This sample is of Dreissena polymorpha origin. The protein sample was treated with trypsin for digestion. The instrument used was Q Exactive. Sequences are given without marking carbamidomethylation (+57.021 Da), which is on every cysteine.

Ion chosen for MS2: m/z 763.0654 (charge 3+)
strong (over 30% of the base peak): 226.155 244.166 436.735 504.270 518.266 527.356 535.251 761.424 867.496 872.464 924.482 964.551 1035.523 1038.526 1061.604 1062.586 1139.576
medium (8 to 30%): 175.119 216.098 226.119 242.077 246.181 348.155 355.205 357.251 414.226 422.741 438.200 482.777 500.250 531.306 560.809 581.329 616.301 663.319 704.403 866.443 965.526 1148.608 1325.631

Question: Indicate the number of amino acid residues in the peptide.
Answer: A total of 19 residues.

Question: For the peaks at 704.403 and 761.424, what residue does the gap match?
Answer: Here the gap is 57.021, a match for glycine (G) with its residue mass of 57.021.

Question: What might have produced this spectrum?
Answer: KTITHQYYITNYGPSYLPK (0.99)

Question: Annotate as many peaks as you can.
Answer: y2 244.17, y3 357.25, y6 704.40, y7 761.42, y8 924.48, y9 1038.53, y10 1139.58, b6 2+ 355.21, b7 872.46, b7 2+ 436.74, b8 1035.52, b8 2+ 518.27, b9 1148.61, y2-H2O 226.16, internal TN 216.10, internal PSY 348.16

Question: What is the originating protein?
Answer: Integrin alpha third immunoglobulin-like domain-containing protein (DPMN_191444, A0A9D3Y2B4), residues 175 to 193.

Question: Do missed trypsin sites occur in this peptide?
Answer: The number of missed sites is 1: after K1.

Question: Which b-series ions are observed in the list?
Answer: b6, b7, b8 and b9.

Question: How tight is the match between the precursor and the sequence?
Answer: We calculate m/z 763.0634, so the error is +2.6 ppm.